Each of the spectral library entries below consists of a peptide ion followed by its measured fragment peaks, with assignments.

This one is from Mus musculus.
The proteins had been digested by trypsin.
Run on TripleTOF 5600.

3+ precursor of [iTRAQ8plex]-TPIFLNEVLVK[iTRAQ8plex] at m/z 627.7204
136.076: 2152 | 141.095: 2167 |
141.103: 1292 | 143.100: 1473 |
145.098: 2886 | 147.110: 3223 |
159.086: 1292 | 160.086: 2883 |
161.105: 1440 | 166.103: 1225 |
171.057: 2808 | 185.165: 2008 |
188.108: 1292 | 201.122: 1292 |
201.183: 6514 | 203.186: 4104 |
205.192: 1581 | 211.145: 1434 |
219.193: 6592 | 221.194: 3015 |
223.204: 1578 | 229.125: 1434 |
244.094: 1736 | 255.090: 1721 |
305.210: 4070 [intact tag] | 332.189: 1292 |
362.232: 3901 | 388.246: 5820 |
404.278: 2583 | 405.276: 1473 |
406.258: 9585 [b1] | 418.296: 2155 |
451.317: 9414 [y1] | 451.346: 1329 |
461.308: 1294 | 491.297: 1434 |
533.347: 1294 | 550.390: 4922 [y2] |
552.356: 1721 | 566.336: 1294 |
574.386: 1880 | 588.408: 2296 [a3] |
592.346: 2008 | 595.359: 1294 |
615.389: 1621 | 616.398: 10000 [b3] |
618.380: 3164 | 635.376: 1187 |
663.458: 2883 | 663.478: 4373 [y3] |
691.413: 2086 | 714.396: 1225 |
735.465: 1578 [a4] | 762.547: 1299 [y4] |
763.461: 7847 [b4] | 763.491: 3457 |
792.450: 1332 | 820.440: 2087 |
876.539: 2908 [b5] | 933.558: 1578 |
990.588: 1292 [b6] | 1019.511: 1434 |
1119.605: 1434 | 1119.627: 2296 [b7]
Est. probability: 0.99

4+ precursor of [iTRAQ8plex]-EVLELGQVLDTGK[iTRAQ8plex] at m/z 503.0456
102.053: 587 [immonium E] | 129.066: 587 |
129.101: 607 | 136.074: 624 |
141.102: 806 | 145.101: 1364 |
147.111: 839 | 149.116: 438 |
160.085: 770 | 163.112: 657 |
169.059: 733 | 171.058: 1112 |
183.113: 766 | 185.165: 1028 |
186.087: 3088 [GQ internal] | 197.126: 507 |
201.125: 475 | 201.181: 3760 |
203.181: 1042 | 205.191: 770 |
213.155: 621 | 215.141: 988 |
219.193: 2761 | 221.192: 777 |
223.199: 530 | 225.120: 511 |
243.134: 1248 [LE internal] | 244.141: 530 |
257.094: 587 | 285.157: 587 [GQV internal] |
285.191: 1248 | 299.171: 1317 [LGQ internal] |
305.210: 803 [intact tag] | 305.213: 1321 |
315.155: 474 | 406.258: 700 [a1] |
410.206: 511 | 433.248: 657 |
434.254: 10000 [b1] | 435.267: 551 |
451.313: 3762 [y1] | 487.326: 494 |
505.329: 1221 [a2] | 508.334: 3396 [y2] |
515.317: 484 [b2-18] | 532.326: 657 |
533.321: 8271 [b2] | 534.341: 603 |
563.311: 474 | 609.383: 1692 [y3] |
646.402: 3652 [b3] | 676.380: 439 |
706.407: 1066 [y4-18] | 724.413: 2323 [y4] |
747.456: 620 [a4] | 775.450: 6089 [b4] |
775.460: 521 | 775.479: 1032 |
776.466: 879 | 819.484: 723 [y5-18] |
837.500: 1027 [y5] | 888.525: 948 [b5] |
945.557: 895 [b6] | 1073.618: 1536 [b7]
Est. probability: 0.99

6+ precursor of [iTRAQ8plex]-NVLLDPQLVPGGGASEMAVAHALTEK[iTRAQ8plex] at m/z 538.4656
110.074: 3467 | 127.087: 641 |
143.102: 1161 | 145.108: 1144 |
147.113: 870 | 153.109: 1113 |
155.083: 778 | 160.089: 879 |
163.114: 732 | 181.111: 1250 |
185.093: 1104 | 197.133: 687 |
201.184: 2500 | 203.183: 1400 |
205.194: 642 | 209.103: 2124 [AH internal] |
212.104: 646 | 217.082: 642 [SE internal] |
219.191: 1659 | 226.120: 4995 |
230.114: 654 | 269.127: 970 |
280.141: 1149 | 305.216: 968 |
312.168: 1658 | 321.116: 854 |
339.200: 1749 [PQL internal] | 340.160: 1475 [PGGGA internal] |
341.144: 925 [DPQ internal] | 348.126: 745 |
351.213: 641 | 379.216: 829 |
391.255: 837 [a1] | 409.185: 1024 |
418.292: 824 | 419.251: 10000 [b1] |
421.260: 642 | 438.271: 687 |
442.269: 1285 | 450.245: 641 |
451.315: 3479 [y1] | 454.229: 1169 [LDPQ internal] |
490.329: 2510 [a2] | 492.281: 653 |
518.318: 7266 [b2] | 553.304: 933 |
556.231: 961 | 562.338: 895 [y2-18] |
567.311: 917 | 580.369: 1136 |
603.401: 790 [a3] | 631.401: 4153 [b3] |
681.393: 1379 [y3] | 683.410: 963 |
744.486: 2222 [b4] | 794.481: 2412 [y4] |
842.490: 732 [b5-17] | 859.507: 7100 [b5] |
865.515: 783 [y5] | 1002.579: 1490 [y6] |
1073.622: 750 [y7] | 1084.607: 1236 |
1084.632: 1161 [b7] | 1929.983: 750 [y17]
Est. probability: 0.99